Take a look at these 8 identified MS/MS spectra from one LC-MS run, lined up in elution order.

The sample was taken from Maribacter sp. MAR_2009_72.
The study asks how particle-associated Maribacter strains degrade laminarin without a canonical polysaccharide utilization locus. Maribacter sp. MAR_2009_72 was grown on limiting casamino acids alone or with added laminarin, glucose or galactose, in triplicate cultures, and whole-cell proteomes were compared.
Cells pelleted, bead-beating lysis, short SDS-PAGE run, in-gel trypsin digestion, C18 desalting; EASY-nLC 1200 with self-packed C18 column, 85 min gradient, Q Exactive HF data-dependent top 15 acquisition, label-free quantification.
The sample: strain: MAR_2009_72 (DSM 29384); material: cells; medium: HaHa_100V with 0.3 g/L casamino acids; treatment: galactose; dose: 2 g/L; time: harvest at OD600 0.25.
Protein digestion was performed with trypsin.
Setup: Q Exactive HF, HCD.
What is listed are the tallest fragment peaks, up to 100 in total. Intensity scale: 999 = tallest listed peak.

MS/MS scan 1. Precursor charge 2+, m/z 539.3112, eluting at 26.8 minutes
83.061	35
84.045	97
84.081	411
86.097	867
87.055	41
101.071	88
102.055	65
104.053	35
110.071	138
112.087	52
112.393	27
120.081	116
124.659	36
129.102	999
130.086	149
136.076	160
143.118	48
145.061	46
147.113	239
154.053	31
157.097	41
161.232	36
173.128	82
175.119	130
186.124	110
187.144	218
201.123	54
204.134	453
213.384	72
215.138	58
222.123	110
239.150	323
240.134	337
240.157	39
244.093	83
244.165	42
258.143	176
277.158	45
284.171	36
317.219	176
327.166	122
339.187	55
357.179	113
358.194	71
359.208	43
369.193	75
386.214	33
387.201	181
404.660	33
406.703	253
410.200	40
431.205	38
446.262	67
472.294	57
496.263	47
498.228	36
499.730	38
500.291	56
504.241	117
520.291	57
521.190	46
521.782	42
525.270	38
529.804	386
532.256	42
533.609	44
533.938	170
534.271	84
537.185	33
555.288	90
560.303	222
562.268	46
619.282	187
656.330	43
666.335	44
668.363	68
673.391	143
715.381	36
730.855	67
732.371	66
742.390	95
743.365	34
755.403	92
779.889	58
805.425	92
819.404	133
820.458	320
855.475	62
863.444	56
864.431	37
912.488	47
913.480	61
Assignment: QKFINEIGK picked at isotope +1
Estimated confidence: near certain
Elemental formula: C49H81N13O14; Bond coverage: 7 of 8
Assignments: y1 at 147.113, y2 at 204.134, y3 at 317.219, y4 at 446.262, y5 at 560.303, y6 at 673.391, y7 at 820.458, y1-H2O at 129.102, y1-NH3 at 130.086, y2-H2O at 186.124, b2-H2O at 239.150, b2-NH3 at 240.134, b3-H2O at 386.214, b3-NH3 at 387.201, b4-NH3 at 500.291, b6-H2O at 742.390, b6-NH3 at 743.365, b7-H2O at 855.475, b8-H2O at 912.488, b8-NH3 at 913.480, a1 at 101.071, precursor-H2O 2+ at 529.804, internal NE at 244.093, internal INE at 357.179, imm E-H2O at 84.045, imm K-NH3 at 84.081, imm L/I at 86.097, imm N at 87.055, imm E at 102.055, imm F at 120.081

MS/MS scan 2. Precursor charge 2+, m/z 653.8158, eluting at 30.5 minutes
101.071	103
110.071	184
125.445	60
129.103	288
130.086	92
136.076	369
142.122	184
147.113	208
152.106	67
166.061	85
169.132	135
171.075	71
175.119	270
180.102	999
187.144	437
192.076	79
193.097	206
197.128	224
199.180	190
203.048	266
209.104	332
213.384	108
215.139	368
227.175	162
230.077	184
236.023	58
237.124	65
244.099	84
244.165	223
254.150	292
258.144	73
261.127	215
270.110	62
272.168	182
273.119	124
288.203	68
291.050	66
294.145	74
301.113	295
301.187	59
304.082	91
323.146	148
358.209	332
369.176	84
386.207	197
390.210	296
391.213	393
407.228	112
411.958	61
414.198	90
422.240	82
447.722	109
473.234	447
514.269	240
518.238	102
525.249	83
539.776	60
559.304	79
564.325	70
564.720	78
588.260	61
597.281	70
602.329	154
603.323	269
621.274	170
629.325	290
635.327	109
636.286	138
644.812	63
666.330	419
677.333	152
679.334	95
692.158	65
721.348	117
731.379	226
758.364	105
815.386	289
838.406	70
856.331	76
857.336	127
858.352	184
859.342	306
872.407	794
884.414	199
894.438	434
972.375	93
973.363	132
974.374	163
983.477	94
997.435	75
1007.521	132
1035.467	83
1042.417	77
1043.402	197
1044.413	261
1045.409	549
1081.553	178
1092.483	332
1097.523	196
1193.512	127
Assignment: ITGYGGEGVN[Deamidated]GGPK
Estimated confidence: near certain
Elemental formula: C56H87N15O21; Bond coverage: 12 of 13
Assignments: y1 at 147.113, y2 at 244.165, y3 at 301.187, y4 at 358.209, y5 at 473.234, y7 at 629.325, y8 at 758.364, y9 at 815.386, y10 at 872.407, y11 at 1035.467, y11 2+ at 518.238, y12 at 1092.483, y13 2+ at 597.281, b2 at 215.139, y1-H2O at 129.103, y1-NH3 at 130.086, y13-H2O 2+ at 588.260, b2-H2O at 197.128, b3-H2O at 254.150, a2 at 187.144, precursor-H2O 2+ at 644.812, internal N[Deamidated]GG at 230.077, internal GGEG at 301.113, imm Y at 136.076

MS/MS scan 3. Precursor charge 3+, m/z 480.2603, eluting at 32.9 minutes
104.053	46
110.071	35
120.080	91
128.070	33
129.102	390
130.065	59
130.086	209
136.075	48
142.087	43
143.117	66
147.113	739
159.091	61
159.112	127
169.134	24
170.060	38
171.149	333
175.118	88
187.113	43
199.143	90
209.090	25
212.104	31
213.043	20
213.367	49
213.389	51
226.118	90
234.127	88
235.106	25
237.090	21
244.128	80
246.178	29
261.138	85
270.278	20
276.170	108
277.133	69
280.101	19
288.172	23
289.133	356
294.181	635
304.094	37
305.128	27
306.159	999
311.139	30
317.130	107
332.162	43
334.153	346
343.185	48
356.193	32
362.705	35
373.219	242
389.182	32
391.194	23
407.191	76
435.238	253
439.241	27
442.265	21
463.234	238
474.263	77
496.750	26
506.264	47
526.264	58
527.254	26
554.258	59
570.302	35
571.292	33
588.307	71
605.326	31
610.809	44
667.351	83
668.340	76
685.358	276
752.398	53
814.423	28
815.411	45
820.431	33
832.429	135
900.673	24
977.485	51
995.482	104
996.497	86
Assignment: VVDKYFPNTPTR picked at isotope +2
Estimated confidence: near certain
Elemental formula: C66H101N17O19; Bond coverage: 9 of 11
Assignments: y1 at 175.118, y2 at 276.170, y3 at 373.219, y3 2+ at 187.113, y4 at 474.263, y5 at 588.307, y6 at 685.358, y6 2+ at 343.185, y7 at 832.429, y8 at 995.482, b2 at 199.143, b4 at 442.265, b5 at 605.326, b6 at 752.398, y3-NH3 at 356.193, y5-H2O at 570.302, y5-NH3 at 571.292, y6-H2O at 667.351, y6-NH3 at 668.340, y7-H2O at 814.423, y7-NH3 at 815.411, y8-H2O at 977.485, y10-H2O 2+ at 610.809, a2 at 171.149, internal DKY at 407.191, internal DKYF at 554.258, imm F at 120.080, imm Y at 136.075

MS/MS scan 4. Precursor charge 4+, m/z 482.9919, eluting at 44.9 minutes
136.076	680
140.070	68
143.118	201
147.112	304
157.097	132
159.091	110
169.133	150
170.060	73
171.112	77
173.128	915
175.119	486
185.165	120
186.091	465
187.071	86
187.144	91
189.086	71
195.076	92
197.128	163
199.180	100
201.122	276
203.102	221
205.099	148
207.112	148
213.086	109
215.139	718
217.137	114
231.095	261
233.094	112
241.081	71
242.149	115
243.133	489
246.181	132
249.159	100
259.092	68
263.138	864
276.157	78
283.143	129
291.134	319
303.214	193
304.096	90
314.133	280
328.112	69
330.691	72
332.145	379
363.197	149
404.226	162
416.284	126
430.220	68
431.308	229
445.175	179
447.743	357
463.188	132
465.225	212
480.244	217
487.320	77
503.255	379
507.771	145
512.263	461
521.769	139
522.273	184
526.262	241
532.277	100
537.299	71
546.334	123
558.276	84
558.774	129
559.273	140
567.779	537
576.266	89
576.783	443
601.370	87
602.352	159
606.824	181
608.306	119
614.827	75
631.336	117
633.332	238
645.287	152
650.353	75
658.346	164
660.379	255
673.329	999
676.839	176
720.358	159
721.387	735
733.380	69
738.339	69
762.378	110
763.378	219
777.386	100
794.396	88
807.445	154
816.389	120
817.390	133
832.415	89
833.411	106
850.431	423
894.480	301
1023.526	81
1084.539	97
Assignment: TETMISLEESFNDKKR picked at isotope +1
Estimated confidence: near certain
Elemental formula: C81H134N22O30S; Bond coverage: 14 of 15; Protein match: Lrp/AsnC family transcriptional regulator, regulator for asnA, asnC and gidA (SAMN05192540_2944, A0A1H4RRN3)
Assignments: y1 at 175.119, y2 at 303.214, y3 at 431.308, y4 at 546.334, y5 at 660.379, y5 2+ at 330.691, y6 at 807.445, y6 2+ at 404.226, y7 at 894.480, y7 2+ at 447.743, y8 at 1023.526, y8 2+ at 512.263, y9 2+ at 576.783, y10 2+ at 633.332, y11 2+ at 676.839, y12 2+ at 733.380, b2 at 231.095, b3 at 332.145, b4 at 463.188, b5 at 576.266, y8-H2O 2+ at 503.255, y9-H2O 2+ at 567.779, b2-H2O at 213.086, b3-H2O at 314.133, b4-H2O at 445.175, b6-H2O at 645.287, a2 at 203.102

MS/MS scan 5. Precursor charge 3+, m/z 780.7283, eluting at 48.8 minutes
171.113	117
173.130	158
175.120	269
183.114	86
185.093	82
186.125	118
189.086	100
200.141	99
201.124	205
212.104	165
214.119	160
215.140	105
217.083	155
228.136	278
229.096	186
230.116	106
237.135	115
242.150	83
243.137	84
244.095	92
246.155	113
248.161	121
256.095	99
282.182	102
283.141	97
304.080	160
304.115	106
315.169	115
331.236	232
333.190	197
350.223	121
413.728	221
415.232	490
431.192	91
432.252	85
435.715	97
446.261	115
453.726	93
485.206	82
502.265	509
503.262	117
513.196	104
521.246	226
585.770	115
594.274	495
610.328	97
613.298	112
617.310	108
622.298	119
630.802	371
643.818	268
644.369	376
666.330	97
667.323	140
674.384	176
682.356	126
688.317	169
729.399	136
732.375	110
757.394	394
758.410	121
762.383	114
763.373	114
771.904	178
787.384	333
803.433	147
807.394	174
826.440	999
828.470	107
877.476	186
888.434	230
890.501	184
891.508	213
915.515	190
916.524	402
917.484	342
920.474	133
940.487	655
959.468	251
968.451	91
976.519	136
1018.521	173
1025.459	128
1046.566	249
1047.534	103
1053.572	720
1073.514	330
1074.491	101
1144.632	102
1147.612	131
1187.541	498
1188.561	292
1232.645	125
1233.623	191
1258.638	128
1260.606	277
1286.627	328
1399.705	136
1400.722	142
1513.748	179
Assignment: SRWEEVTANNVINPNISPNGK picked at isotope +1
Estimated confidence: near certain
Elemental formula: C100H159N31O34; Bond coverage: 12 of 20
Assignments: y4 at 415.232, y5 at 502.265, y7 at 729.399, y8 at 826.440, y8 2+ at 413.728, y9 at 940.487, y10 at 1053.572, b5 at 688.317, b6 at 787.384, b7 at 888.434, b8 at 959.468, b9 at 1073.514, b10 at 1187.541, b10 2+ at 594.274, b11 at 1286.627, b11 2+ at 643.818, b12 at 1399.705, b13 at 1513.748, b13 2+ at 757.394, y2-H2O at 186.125, y13-NH3 2+ at 682.356, b7-H2O 2+ at 435.715, b10-NH3 2+ at 585.770, internal NIS at 315.169

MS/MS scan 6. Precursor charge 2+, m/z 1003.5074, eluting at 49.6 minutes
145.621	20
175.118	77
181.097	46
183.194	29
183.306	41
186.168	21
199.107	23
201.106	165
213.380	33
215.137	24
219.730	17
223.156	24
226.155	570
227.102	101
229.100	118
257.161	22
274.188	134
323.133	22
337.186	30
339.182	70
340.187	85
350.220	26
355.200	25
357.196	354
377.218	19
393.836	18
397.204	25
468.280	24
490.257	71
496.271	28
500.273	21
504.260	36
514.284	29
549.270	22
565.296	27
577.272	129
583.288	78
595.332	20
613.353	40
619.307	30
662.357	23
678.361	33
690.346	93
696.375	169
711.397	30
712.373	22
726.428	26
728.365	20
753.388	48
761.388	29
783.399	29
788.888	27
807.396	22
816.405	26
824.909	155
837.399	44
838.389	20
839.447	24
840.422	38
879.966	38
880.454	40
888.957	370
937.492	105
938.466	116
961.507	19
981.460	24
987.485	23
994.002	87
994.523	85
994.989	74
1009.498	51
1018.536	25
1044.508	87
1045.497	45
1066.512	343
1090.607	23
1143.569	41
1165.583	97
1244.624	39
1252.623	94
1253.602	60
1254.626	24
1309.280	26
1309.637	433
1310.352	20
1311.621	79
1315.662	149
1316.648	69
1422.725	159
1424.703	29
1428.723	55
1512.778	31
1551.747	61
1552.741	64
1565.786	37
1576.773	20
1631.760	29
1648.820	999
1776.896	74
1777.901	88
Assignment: MPKPEIGSVGATFAESEVR picked at isotope +1
Estimated confidence: near certain
Elemental formula: C87H141N23O29S; Bond coverage: 17 of 18
Assignments: y1 at 175.118, y2 at 274.188, y4 at 490.257, y5 at 619.307, y6 at 690.346, y7 at 837.399, y8 at 938.466, y9 at 1009.498, y10 at 1066.512, y11 at 1165.583, y12 at 1252.623, y13 at 1309.637, y14 at 1422.725, y15 at 1551.747, y16 at 1648.820, y16 2+ at 824.909, y17 at 1776.896, y17 2+ at 888.957, y18 2+ at 937.492, b2 at 229.100, b3 at 357.196, b5 at 583.288, b6 at 696.375, b7 at 753.388, b8 at 840.422, b13 at 1315.662, y2-NH3 at 257.161, y16-NH3 at 1631.760, y16-NH3 2+ at 816.405, y17-H2O 2+ at 879.966, y17-NH3 2+ at 880.454, b3-H2O at 339.182, b6-H2O at 678.361, a2 at 201.106, precursor-H2O 2+ at 994.002, internal PE-CO at 199.107, internal PK at 226.155, internal PE at 227.102, internal KPE-H2O at 337.186, internal PEI at 340.187, internal KPE at 355.200, internal KPEI at 468.280, y15 13C at 1552.741, y17 13C at 1777.901

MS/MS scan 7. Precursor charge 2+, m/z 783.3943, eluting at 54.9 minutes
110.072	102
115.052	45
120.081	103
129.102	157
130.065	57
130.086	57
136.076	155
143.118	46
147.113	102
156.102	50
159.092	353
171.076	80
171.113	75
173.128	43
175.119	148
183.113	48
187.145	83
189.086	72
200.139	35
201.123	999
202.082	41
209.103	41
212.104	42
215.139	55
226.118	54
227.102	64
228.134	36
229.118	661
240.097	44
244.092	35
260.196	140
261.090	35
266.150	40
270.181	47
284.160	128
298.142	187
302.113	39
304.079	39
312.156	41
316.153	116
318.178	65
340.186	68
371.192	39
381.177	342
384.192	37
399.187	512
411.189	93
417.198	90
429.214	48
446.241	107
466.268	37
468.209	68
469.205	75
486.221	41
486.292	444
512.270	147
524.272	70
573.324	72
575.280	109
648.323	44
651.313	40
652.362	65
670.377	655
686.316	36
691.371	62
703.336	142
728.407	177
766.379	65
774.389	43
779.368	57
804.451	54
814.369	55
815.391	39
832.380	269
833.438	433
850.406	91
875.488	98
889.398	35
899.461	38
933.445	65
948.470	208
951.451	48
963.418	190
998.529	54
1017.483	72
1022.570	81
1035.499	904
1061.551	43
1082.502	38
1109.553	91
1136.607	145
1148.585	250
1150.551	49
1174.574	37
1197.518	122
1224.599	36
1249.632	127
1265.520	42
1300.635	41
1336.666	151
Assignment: DISTISDYPSPELK picked at isotope +1
Estimated confidence: near certain
Elemental formula: C69H109N15O26; Bond coverage: 11 of 13
Assignments: y1 at 147.113, y2 at 260.196, y4 at 486.292, y5 at 573.324, y6 at 670.377, y7 at 833.438, y8 at 948.470, y9 at 1035.499, y10 at 1148.585, y11 at 1249.632, y12 at 1336.666, b2 at 229.118, b3 at 316.153, b4 at 417.198, y1-H2O at 129.102, y1-NH3 at 130.086, y6-H2O at 652.362, y9-H2O at 1017.483, b3-H2O at 298.142, b4-H2O at 399.187, b5-H2O at 512.270, a2 at 201.123, internal ST-H2O at 171.076, internal TI-CO at 187.145, internal ST at 189.086, internal TI at 215.139, internal PE at 227.102, internal PEL at 340.186, internal PSPE at 411.189, internal PSPEL at 524.272, imm Y at 136.076

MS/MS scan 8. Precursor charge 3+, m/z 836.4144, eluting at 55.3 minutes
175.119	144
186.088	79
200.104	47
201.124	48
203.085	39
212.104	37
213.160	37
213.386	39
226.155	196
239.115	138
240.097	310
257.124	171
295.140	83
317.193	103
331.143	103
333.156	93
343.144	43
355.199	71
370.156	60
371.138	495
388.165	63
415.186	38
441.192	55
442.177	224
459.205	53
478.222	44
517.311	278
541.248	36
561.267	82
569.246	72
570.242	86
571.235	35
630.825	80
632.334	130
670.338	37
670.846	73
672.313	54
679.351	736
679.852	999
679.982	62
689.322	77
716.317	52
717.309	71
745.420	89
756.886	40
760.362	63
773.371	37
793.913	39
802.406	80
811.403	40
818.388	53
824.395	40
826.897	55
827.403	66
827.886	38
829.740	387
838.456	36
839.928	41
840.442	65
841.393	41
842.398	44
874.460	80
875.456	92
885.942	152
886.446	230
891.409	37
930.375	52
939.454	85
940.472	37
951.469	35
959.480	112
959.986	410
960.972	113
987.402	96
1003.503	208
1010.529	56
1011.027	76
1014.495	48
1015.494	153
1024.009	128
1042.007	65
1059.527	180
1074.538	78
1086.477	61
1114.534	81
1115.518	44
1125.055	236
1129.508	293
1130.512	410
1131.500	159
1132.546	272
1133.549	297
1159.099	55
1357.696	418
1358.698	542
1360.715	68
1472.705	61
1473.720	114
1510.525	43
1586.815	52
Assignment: QQMAQFGQLDPKEEELDSIAAR picked at isotope +3
Estimated confidence: very likely
Competing matches: QQMAQFGQ[Deamidated]LDPKEEELDSIAAR picked at isotope +2 (long shot)
Either deamidation, or the instrument picked a heavier isotope.
Elemental formula: C106H170N30O38S; Bond coverage: 15 of 21
Assignments, assuming the first: y1 at 175.119, y3 at 317.193, y5 at 517.311, y6 at 632.334, y7 at 745.420, y8 at 874.460, y9 at 1003.503, y10 at 1132.546, y11 2+ at 630.825, y12 at 1357.696, y12 2+ at 679.351, y16 2+ at 885.942, y17 2+ at 959.480, b2 at 257.124, b3 at 388.165, b4 at 459.205, y10-H2O at 1114.534, y10-NH3 at 1115.518, b2-H2O at 239.115, b2-NH3 at 240.097, b3-H2O at 370.156, b3-NH3 at 371.138, b4-H2O at 441.192, b4-NH3 at 442.177, b5-H2O at 569.246, b6-H2O at 716.317, b6-NH3 at 717.309, b10-H2O at 1129.508, precursor-NH3 3+ at 829.740, internal GQ at 186.088, internal AQ at 200.104, internal SI at 201.124, internal MA at 203.085, internal PK at 226.155, internal QMA at 331.143, internal QFG at 333.156, internal PKE at 355.199, y12 2+ 13C at 679.852, y8 13C at 875.456, y16 2+ 13C at 886.446, y17 2+ 13C at 959.986, b10-H2O 13C at 1130.512, y10 13C at 1133.549, y12 13C at 1358.698